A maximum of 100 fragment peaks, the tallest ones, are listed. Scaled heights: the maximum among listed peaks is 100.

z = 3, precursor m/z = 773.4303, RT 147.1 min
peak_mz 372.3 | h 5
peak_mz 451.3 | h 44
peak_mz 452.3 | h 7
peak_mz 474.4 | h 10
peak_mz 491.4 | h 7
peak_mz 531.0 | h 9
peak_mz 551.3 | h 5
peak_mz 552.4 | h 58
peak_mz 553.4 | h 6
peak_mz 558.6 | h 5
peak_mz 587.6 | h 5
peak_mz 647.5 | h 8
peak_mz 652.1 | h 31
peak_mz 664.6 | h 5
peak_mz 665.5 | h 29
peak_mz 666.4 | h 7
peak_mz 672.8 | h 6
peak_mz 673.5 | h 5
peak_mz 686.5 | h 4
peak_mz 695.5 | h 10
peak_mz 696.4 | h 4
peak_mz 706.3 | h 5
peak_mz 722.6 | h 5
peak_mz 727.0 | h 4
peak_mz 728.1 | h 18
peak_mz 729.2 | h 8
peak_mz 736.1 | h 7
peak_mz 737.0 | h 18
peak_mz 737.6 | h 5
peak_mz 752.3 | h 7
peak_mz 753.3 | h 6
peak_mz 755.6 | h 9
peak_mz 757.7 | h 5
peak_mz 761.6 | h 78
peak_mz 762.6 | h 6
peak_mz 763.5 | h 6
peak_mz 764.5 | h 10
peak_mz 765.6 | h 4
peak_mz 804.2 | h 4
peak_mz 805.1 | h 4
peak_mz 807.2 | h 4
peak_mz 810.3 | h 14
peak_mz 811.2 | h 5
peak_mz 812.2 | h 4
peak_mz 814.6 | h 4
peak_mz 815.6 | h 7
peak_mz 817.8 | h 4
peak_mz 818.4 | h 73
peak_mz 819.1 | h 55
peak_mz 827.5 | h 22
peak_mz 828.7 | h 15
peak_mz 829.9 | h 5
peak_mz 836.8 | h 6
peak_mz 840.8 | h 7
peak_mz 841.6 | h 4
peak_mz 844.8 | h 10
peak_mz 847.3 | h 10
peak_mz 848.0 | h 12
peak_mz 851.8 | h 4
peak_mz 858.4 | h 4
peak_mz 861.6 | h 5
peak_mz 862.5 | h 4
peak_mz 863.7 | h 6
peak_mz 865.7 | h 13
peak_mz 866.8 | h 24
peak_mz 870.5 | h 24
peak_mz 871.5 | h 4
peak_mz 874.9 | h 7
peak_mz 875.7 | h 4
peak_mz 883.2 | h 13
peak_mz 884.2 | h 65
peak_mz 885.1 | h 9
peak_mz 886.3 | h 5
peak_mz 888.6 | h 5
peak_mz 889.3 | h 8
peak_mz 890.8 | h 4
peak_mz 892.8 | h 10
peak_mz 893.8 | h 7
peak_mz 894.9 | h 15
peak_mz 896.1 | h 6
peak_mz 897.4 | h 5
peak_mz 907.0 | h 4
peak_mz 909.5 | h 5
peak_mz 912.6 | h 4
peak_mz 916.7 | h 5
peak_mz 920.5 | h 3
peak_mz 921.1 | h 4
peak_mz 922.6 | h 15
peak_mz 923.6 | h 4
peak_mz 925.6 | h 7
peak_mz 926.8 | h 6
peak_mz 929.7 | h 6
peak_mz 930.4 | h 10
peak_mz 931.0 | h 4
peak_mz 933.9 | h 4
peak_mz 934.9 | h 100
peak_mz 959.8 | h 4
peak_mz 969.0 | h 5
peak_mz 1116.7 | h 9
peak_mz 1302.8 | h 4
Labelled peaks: [(451.3, "y1"), (452.3, "y1 isotope"), (491.4, "b1"), (552.4, "y2"), (553.4, "y2 isotope"), (647.5, "y3-H2O"), (652.1, "b8(2+)"), (665.5, "y3"), (666.4, "y3 isotope"), (695.5, "b9(2+)"), (737.0, "b10-H2O(2+)"), (818.4, "b11-H2O(2+)"), (827.5, "b11(2+)"), (870.5, "b5-H2O"), (884.2, "b12(2+)"), (888.6, "b5"), (929.7, "y5"), (934.9, "b13(2+)"), (1116.7, "b7"), (1302.8, "b8")]
Proposed sequence: (tmtpro)-WPNVSDIWSTYLTK(tmtpro), firm
Modifications: a TMTpro tag on the N-terminus and a TMTpro tag on K14; Elemental formula: C97[13C]14H166N20[15N]4O29; Calculated mass: 2317.2604 Da; Mass error: +3.8 ppm; Explained intensity: 45%; Cleavages seen: 8 of 13; Organism: Homo sapiens

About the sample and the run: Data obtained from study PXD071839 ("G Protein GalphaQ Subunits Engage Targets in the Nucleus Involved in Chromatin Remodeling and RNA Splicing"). The sample originates from Homo sapiens. The sample: strain: HEK293A; material: cells; extract: streptavidin pulldown of biotinylated proteins; multiplexed conditions: Galphaq(Q209L)-TurboID, Galphaq(wild type)-TurboID, TurboID-CaaX control. Protease: trypsin. Instrument and fragmentation method: Orbitrap Fusion, CID. Low-resolution MS/MS; allow 0.5 m/z on fragment masses.